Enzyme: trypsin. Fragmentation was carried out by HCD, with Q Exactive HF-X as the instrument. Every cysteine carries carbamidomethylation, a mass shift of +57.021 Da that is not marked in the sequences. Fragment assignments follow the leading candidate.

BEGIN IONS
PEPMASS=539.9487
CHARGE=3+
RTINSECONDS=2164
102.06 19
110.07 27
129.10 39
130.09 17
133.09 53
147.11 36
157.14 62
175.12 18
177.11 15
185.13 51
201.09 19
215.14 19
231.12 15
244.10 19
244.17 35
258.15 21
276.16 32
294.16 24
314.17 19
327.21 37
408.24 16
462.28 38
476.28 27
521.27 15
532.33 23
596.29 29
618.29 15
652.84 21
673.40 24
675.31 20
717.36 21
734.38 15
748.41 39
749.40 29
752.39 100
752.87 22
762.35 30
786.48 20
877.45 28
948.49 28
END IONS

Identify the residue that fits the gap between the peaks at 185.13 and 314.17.
The peaks are 129.04 apart, matching glutamate (E) with residue mass 129.04.

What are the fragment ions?
y1+ +R = 175.12 | y5+ = 532.33 | y7+ +SE = 748.41 | y8+ +E = 877.45 | y9+ +A = 948.49 | y11++ +NE = 596.29 | y12++ +L = 652.84 | y13++ +E = 717.36 | y14++ +A = 752.87 | b2+ +LA = 185.13 | b3+ +E = 314.17 | a2+ = 157.14 | imm(E) = 102.06

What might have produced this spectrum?
#1 LAELNEAESEAASKR [near certain, 99%]

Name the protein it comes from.
DUF979 domain-containing protein (CKN69_03565, A0A2R7ZTM1, Carnobacterium divergens), residues 82 to 96 (shared; other genes: 1).

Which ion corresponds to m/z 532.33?
m/z 532.33 is y5+: the last 5 residues (AASKR), charge 1+.

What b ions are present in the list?
b2 and b3.